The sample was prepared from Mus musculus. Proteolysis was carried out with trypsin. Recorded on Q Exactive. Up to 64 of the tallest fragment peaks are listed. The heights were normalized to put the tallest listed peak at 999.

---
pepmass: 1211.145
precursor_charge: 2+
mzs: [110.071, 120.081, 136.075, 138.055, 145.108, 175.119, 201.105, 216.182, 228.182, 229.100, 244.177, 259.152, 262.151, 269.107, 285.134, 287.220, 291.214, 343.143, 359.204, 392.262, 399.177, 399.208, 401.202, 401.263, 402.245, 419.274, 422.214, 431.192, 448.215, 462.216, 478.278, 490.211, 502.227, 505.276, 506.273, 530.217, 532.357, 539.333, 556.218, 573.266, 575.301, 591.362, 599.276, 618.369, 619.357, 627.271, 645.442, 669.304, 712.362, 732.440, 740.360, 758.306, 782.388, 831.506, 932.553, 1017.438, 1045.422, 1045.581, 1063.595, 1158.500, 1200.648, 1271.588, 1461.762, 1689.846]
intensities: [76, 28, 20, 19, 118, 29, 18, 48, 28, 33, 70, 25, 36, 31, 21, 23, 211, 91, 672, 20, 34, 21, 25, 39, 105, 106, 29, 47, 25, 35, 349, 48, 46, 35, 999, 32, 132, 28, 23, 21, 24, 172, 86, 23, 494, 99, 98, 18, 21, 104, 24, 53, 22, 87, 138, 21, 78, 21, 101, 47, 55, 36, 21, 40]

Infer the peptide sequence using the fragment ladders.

Precursor m/z 1211.145, charge 2+, neutral mass 2420.275 Da.

Reading the y ions from the C-terminus, with water plus a proton (19.018) as the start:
y1 291.214: +272.196 = K(+144.10)
y2 419.274: +128.060 = Q
y3 532.357: +113.083 = L/I
y4 645.442: +113.085 = L/I
y 831.506: +186.064 = a gap, perhaps W, or A + D, or E + G
y 932.553: +101.047 = T
y 1063.595: +131.042 = M
y 1200.648: +137.053 = H
y 1461.762: +261.114 = a gap, perhaps F + N
y 1689.846: +228.084 = a gap, perhaps M + P, or N + N
From the last y ion up to MH+: 731.44 = a gap that this step does not resolve

b fragments, read from the N-terminus, starting with one proton (1.007):
b1 244.177: +243.170 = V with the terminal +144.10
b2 359.204: +115.027 = D
b3 506.273: +147.069 = F
b4 619.357: +113.084 = L/I
b5 732.440: +113.083 = L/I

That gives (itraq4)-VDFLL(228.084 Da)(261.114 Da)HMT(186.064 Da)LLQK(itraq4); these steps do not settle the rest. Each L may be isoleucine.

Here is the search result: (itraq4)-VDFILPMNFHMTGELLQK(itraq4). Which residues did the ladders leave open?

The gap of 228.084 is PM, calculated 228.093.
The gap of 261.114 is NF, calculated 261.111.
The gap of 186.064 is GE, calculated 186.064.
Peptide mass: 2420.284 Da (calculated).

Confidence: 99%
Annotated peaks: y1 = 291.214; y2 = 419.274; y3 = 532.357; y4 = 645.442; y6 = 831.506; y7 = 932.553; y8 = 1063.595; y9 = 1200.648; y11 = 1461.762; y13 = 1689.846; b1 = 244.177; b2 = 359.204; b3 = 506.273; b4 = 619.357; b5 = 732.440; y2-H2O = 401.263; y2-NH3 = 402.245; y8-H2O = 1045.581; a1 = 216.182; a3 = 478.278; a4 = 591.362; int PM-CO = 201.105; int PM = 229.100; int HM = 269.107; int FH = 285.134; int PMN = 343.143; int NFH = 399.177; int TGEL = 401.202; int PMNF = 490.211; int MNFH = 530.217; int PMNFH = 627.271; int PMNFHM = 758.306; immonium H = 110.071; immonium F = 120.081; intact tag = 145.108